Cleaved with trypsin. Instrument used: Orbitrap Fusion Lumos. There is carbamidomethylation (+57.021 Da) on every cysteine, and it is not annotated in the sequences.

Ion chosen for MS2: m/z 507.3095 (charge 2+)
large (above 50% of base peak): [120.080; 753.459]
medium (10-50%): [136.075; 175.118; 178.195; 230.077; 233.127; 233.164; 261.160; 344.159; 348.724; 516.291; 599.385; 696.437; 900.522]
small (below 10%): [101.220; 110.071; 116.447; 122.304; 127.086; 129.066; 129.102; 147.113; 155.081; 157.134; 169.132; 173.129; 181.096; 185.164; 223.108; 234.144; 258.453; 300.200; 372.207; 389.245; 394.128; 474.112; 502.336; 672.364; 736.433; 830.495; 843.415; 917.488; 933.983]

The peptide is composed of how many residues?
9 residues long.

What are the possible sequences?
LFGPPLLTR (0.99)

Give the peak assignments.
immonium F (120.080) | internal GP-28 (127.086) | internal GP (155.081) | y1 (175.118) | a2 (233.164) | b2 (261.160) | y5(2+) (300.200) | y6(2+) (348.724) | y3 (389.245) | y4 (502.336) | y5 (599.385) | y6 (696.437) | y7-17 (736.433) | y7 (753.459) | y8 (900.522)

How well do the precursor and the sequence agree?
That is an error of -2.5 ppm, since the calculated m/z is 507.3108.

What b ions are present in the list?
b2.